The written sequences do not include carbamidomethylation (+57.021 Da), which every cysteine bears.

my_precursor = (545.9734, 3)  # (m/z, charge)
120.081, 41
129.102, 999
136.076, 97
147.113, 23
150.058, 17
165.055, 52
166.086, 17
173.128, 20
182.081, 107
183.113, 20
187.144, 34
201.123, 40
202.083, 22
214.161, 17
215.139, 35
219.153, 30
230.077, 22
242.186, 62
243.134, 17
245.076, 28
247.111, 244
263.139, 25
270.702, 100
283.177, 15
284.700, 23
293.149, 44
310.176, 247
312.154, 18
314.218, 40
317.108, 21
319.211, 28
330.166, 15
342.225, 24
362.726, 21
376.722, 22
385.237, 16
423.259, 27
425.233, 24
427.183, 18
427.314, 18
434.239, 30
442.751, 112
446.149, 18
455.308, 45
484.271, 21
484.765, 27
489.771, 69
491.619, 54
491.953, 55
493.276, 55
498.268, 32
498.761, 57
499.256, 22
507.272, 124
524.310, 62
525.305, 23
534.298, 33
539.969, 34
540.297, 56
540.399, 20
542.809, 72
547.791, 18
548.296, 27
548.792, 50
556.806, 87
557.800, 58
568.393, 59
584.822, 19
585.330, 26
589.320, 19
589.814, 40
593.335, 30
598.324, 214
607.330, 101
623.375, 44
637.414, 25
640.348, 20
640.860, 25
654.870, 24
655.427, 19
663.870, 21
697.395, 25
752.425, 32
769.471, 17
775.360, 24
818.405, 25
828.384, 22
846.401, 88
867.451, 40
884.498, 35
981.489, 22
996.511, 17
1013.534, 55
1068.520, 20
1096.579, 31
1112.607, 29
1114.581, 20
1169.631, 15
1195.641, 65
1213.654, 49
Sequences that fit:
  RGKLLSNDEVTIKY | 0.99
Chemical formula: C72H122N20O23 | Calculated monoisotopic mass: 1634.8992 Da | Mass error: -0.5 ppm | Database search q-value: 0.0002 | Protein's organism: Homo sapiens | Residues whose order the peaks leave open: R1-K3
Assigned peaks: 182.081 y(1) | 310.176 y(2) | 423.259 y(3) | 524.310 y(4) | 623.375 y(5) | 752.425 y(6) | 867.451 y(7) | 981.489 y(8) | 1068.520 y(9) | 342.225 b(3) | 455.308 b(4) | 568.393 b(5) | 284.700 b(5)++ | 655.427 b(6) | 769.471 b(7) | 385.237 b(7)++ | 884.498 b(8) | 442.751 b(8)++ | 1013.534 b(9) | 507.272 b(9)++ | 1112.607 b(10) | 556.806 b(10)++ | 1213.654 b(11) | 607.330 b(11)++ | 663.870 b(12)++ | 293.149 y(2)-NH3 | 219.153 b(4)-H2O++ | 637.414 b(6)-H2O | 319.211 b(6)-H2O++ | 376.722 b(7)-NH3++ | 434.239 b(8)-NH3++ | 996.511 b(9)-NH3 | 498.268 b(9)-H2O++ | 498.761 b(9)-NH3++ | 548.296 b(10)-NH3++ | 1195.641 b(11)-H2O | 598.324 b(11)-H2O++ | 654.870 b(12)-H2O++ | 427.314 a(4) | 540.399 a(5) | 539.969 precursor-H2O+++ | 540.297 precursor-NH3+++ | 173.128 int(LS-CO) | 183.113 int(LS-H2O) | 187.144 int(TI-CO) | 201.123 int(LS) | 202.083 int(SN) | 215.139 int(TI) | 230.077 int(ND) | 242.186 int(KL) | 245.076 int(DE) | 312.154 int(EVT-H2O) | 317.108 int(SND) | 330.166 int(EVT) | 446.149 int(SNDE) | 136.076 imm Y

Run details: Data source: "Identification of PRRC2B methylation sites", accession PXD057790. Sample: Homo sapiens. The sample: strain: HEK 293T; extract: chymotrypsin digest. Proteins were digested with chymotrypsin. Mass spectrometer: Q Exactive. Fragmentation method: HCD.